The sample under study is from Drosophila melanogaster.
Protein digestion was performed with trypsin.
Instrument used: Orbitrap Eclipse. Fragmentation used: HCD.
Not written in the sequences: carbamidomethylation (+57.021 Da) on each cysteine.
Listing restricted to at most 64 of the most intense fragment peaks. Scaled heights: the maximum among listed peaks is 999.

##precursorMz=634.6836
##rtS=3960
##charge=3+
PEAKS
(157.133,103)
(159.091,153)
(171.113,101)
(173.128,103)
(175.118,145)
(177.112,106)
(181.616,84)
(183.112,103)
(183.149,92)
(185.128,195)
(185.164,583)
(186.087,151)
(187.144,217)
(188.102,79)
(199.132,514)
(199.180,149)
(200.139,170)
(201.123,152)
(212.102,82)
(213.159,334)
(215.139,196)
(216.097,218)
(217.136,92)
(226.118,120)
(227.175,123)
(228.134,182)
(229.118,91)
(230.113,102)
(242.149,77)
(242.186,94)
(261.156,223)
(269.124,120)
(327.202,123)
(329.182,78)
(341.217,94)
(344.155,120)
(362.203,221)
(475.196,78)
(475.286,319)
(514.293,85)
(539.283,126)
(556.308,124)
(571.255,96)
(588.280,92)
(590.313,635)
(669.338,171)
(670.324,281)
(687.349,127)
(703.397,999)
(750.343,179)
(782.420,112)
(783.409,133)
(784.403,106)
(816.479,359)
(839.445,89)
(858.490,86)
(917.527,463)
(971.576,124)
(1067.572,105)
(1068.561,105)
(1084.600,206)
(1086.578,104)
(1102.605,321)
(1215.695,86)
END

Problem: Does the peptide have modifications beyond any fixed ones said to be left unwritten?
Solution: No, none to report.

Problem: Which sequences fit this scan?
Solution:
* VLNTGAMIGQTLIDLTNK (prob. 99%)

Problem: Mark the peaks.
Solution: 171.113 [IG internal], 185.164 [a2], 186.087 [GQ internal], 187.144 [TL-CO internal], 188.102 [NT-CO internal], 199.180 [LI-CO internal], 200.139 [LN-CO internal], 201.123 [ID-CO internal], 212.102 [QT-H2O internal], 213.159 [b2], 215.139 [TL internal], 216.097 [NT internal], 227.175 [LI internal], 228.134 [LN internal], 229.118 [ID internal], 230.113 [QT internal], 261.156 [y2], 327.202 [b3], 329.182 [LNT internal], 344.155 [NTGA internal], 362.203 [y3], 475.286 [y4], 514.293 [y9-H2O++], 539.283 [b6-NH3], 556.308 [b6], 590.313 [y5], 669.338 [b7-H2O], 670.324 [b7-NH3], 687.349 [b7], 703.397 [y6], 782.420 [b8-H2O], 783.409 [b8-NH3], 816.479 [y7], 839.445 [b9-H2O], 917.527 [y8], 1084.600 [y10-H2O], 1102.605 [y10], 1215.695 [y11]

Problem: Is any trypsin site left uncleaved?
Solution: None.